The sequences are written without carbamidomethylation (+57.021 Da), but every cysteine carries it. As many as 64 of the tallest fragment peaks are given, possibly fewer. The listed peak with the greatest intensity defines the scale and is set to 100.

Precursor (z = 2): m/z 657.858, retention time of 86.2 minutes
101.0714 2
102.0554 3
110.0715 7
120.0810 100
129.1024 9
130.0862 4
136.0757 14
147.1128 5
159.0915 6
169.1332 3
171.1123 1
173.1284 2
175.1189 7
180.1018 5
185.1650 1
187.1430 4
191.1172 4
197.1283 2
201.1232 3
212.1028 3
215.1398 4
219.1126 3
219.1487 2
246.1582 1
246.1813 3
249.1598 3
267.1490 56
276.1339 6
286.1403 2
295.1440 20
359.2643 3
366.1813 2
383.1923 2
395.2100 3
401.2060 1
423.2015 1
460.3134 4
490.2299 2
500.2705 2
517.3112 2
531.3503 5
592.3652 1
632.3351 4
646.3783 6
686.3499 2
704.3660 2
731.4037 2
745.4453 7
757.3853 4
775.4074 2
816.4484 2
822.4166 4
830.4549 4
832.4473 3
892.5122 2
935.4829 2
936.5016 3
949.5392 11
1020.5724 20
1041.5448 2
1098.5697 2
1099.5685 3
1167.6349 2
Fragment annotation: y1 +K at 147.1128 | y2 +V at 246.1813 | y3 +L at 359.2643 | y4 +T at 460.3134 | y5 +A at 531.3503 | y6 +D at 646.3783 | y7 +V at 745.4453 | y8 +F at 892.5122 | y9 +G at 949.5392 | y10 +A at 1020.5724 | y11 +F at 1167.6349 | b2 +FF at 295.1440 | b3 +A at 366.1813 | b4 +G at 423.2015 | y1-18 at 129.1024 | y1-17 at 130.0862 | a2 at 267.1490 | a4 at 395.2100 | internal TL-28 at 187.1430 | internal FA-28 at 191.1172 | internal TL-18 at 197.1283 | internal TL at 215.1398 | internal FA at 219.1126 | internal FAG at 276.1339 | internal VDA at 286.1403 | internal DATL at 401.2060 | imm(F) at 120.0810
Best candidate: FFAGFVDATLVK
ID confidence: 99%
Competing matches: none
Modified residues: none
Molecular formula: C65H95N13O16
Backbone bonds with an ion: 11 of 11

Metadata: The sample is from Myxococcus xanthus DK 1622. The sample was digested using trypsin. Note that the instrument was Q Exactive.